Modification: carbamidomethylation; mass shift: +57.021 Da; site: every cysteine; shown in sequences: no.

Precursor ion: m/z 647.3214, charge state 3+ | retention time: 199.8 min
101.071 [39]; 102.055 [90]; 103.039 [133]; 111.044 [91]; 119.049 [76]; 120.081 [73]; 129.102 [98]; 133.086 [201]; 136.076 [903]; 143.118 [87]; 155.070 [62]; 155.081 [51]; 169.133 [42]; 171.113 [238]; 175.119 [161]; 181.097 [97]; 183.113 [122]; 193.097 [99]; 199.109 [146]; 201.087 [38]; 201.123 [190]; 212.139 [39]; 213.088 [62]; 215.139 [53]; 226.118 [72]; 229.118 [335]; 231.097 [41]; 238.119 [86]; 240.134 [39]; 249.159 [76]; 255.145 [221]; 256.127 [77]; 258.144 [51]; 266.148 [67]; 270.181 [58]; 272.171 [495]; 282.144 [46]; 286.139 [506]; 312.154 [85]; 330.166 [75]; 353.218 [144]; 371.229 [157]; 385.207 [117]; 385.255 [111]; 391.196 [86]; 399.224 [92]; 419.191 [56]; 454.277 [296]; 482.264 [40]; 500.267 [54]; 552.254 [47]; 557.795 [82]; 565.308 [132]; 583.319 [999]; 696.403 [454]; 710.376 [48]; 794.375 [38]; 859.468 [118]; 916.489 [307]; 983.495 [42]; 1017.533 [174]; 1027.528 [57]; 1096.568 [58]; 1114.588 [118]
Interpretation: LDGLVETPTGYIES(ph)LPR
How sure: 99%
Modifications: phosphorylation on S14; Share of listed intensity explained: 78%; Protein: Nucleosome assembly protein 1-like 1 (NAP1L1, P55209); Organism: Homo sapiens; Stretches of unproven order: L1-D2, V5-G10, I12-E13
Fragment annotation:
175.119: y1
272.171: y2
385.255: y3
552.254: y4
794.375: y6
229.118: b2
286.139: b3
399.224: b4
983.495: b10
255.145: y2-NH3
454.277: y4-H3PO4
583.319: y5-H3PO4
696.403: y6-H3PO4
859.468: y7-H3PO4
916.489: y8-H3PO4
1017.533: y9-H3PO4
1114.588: y10-H3PO4
557.795: y10-H3PO4++
710.376: b7-H2O
201.123: a2
258.144: a3
371.229: a4
143.118: int. GL-CO
171.113: int. GL
181.097: int. TP-H2O
199.109: int. TP
213.088: int. ET-H2O
231.097: int. ET
238.119: int. PTG-H2O
256.127: int. PTG
270.181: int. GLV
312.154: int. VET-H2O
330.166: int. VET
385.207: int. DGLV
419.191: int. PTGY
102.055: E immonium
136.076: Y immonium

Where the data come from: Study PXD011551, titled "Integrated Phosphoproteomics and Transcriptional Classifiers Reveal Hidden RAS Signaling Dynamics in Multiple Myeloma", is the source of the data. The sample analysed here came from Homo sapiens. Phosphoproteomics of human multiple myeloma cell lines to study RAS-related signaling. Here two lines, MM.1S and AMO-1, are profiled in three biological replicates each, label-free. Sample conditions: health: multiple myeloma; strain: AMO-1; extract: phosphopeptide enrichment (Fe3+-IMAC). Proteolysis was carried out with trypsin. Note that the data were acquired on Q Exactive Plus with HCD fragmentation.